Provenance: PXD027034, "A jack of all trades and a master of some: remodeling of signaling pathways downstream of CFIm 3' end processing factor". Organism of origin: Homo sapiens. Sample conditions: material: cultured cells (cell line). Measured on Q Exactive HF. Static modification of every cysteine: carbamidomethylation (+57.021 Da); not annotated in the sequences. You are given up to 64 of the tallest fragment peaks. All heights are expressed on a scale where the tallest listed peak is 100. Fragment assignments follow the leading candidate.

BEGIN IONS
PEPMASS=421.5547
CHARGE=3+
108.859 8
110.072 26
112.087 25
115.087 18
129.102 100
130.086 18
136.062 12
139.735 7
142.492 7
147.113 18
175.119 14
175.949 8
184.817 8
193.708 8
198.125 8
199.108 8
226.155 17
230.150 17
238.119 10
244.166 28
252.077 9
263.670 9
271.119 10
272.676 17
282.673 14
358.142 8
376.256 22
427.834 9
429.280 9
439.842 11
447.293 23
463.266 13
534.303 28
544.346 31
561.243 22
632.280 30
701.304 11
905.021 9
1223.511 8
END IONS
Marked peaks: y1 +K 147.11, y3 +TK 376.26, y4 +A 447.29, y5 +P 544.35, y5 2+ 272.68, b2 +KP 226.16, b5 +S[Phospho]PA 561.24, b6 +A 632.28, y1-H2O 129.10, y1-NH3 130.09, y4-H2O 429.28, y5-H2O 2+ 263.67, b5-H3PO4 463.27, b6-H3PO4 534.30, b7-H2O 701.30, int TK 230.15
Shortlist:
* KPS[Phospho]PAASPATKK (very strong)
Mods: phosphorylation on S3
Theoretical neutral mass: 1261.6432 Da
Cleavages seen: 7 of 11
From protein: MICAL-like protein 1 (MICALL1, Q8N3F8)
Location: 638-649
Organism: Homo sapiens
Precursor neutral mass: 1261.642 Da
Order not fixed by the main ion series: K1-P2, S3-A5, T10-K11